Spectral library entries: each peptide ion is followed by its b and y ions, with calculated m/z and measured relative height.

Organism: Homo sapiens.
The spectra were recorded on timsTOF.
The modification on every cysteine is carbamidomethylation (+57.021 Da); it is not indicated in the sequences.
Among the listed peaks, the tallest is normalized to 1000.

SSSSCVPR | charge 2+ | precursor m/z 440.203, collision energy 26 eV
#1 705.3348   424 <y6>
#2 618.3028   1000 <y5>
#3 531.2708   470 <y4>
#4 371.2401   379 <y3>
#5 272.1717   901 <y2>

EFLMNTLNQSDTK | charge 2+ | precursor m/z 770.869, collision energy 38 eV
#1 1264.6201   538 <y11>
#2 1151.5361   218 <y10>
#3 1020.4956   213 <y9>
#4 906.4527   320 <y8>
#5 849.4175   482 <b7>
#6 805.4050   305 <y7>
#7 736.3334   289 <b6>
#8 692.3210   599 <y6>
#9 635.2858   147 <b5>
#10 578.2780   1000 <y5>
#11 450.2195   294 <y4>
#12 363.1874   269 <y3>
#13 277.1183   401 <b2>

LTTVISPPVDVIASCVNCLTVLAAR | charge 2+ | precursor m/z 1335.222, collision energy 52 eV
#1 1434.7192   548 <y13>
#2 1393.7937   664 <b14>
#3 1363.6821   644 <y12>
#4 1306.7617   336 <b13>
#5 1276.6500   625 <y11>
#6 1122.6405   923 <b11>
#7 1023.5721   740 <b10>
#8 1017.5510   798 <y9>
#9 712.4240   711 <b7>
#10 615.3712   500 <b6>
#11 528.3392   423 <b5>
#12 430.2773   731 <y4>
#13 415.2551   875 <b4>
#14 317.1932   1000 <y3>

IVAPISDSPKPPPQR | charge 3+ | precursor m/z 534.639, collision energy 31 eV
#1 1318.7114   62 <y12>
#2 1221.6586   44 <y11>
#3 1108.5746   228 <y10>
#4 1021.5425   46 <y9>
#5 906.5156   166 <y8>
#6 819.4835   260 <y7>
#7 744.9121   144 <y14^2+>
#8 722.4308   59 <y6>
#9 714.3983   42 <b14^2+>
#10 696.3926   89 <b7>
#11 695.3779   898 <y13^2+>
#12 659.8593   1000 <y12^2+>
#13 611.3329   228 <y11^2+>
#14 594.3358   831 <y5>
#15 554.7909   285 <y10^2+>
#16 511.2749   35 <y9^2+>
#17 497.2831   305 <y4>
#18 453.7614   124 <y8^2+>
#19 410.2454   136 <y7^2+>
#20 400.2303   75 <y3>
#21 381.2496   62 <b4>
#22 303.1775   61 <y2>
#23 297.6715   115 <y5^2+>
#24 284.1969   60 <b3>
#25 213.1598   79 <b2>

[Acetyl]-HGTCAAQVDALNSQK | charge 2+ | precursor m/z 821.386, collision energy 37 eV
#1 1405.6740   413 <y13>
#2 1073.5586   743 <y10>
#3 775.3945   1000 <y7>
#4 768.3093   670 <b7>
#5 660.3675   688 <y6>
#6 476.2463   954 <y4>
#7 362.2034   569 <y3>